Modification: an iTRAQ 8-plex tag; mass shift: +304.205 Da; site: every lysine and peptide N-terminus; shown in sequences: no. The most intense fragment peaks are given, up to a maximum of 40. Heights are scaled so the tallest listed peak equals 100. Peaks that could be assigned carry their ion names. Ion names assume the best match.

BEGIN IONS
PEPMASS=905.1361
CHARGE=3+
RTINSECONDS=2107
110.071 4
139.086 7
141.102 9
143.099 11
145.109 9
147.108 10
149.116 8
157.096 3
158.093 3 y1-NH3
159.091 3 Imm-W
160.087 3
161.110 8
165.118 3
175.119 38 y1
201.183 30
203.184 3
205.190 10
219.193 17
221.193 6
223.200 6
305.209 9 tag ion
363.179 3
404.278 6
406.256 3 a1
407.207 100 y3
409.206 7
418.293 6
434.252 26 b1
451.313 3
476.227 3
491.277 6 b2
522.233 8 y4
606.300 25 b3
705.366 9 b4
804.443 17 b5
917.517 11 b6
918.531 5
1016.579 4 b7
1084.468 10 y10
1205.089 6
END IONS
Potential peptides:
* EGDVVIVLTGWRPGSGYTN(+0.98)TMR (prob. 99%)
Calculated mass: 2712.3848 Da
Precursor error: +0.6 ppm
Intensity explained: 59%
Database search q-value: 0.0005
Precursor neutral mass: 2712.386 Da

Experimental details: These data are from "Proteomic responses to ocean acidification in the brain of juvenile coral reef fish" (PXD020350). The sample originates from Acanthochromis polyacanthus. Recorded for this sample: material: whole brain; time: juvenile, 5 weeks old; extract: protein, tryptic peptides, SCX fractionated; mixed channels: control and elevated CO2 (short-term, long-term, inter-generational) for sensitive and tolerant parental phenotypes. Protease: trypsin. Acquisition instrument: Q Exactive HF.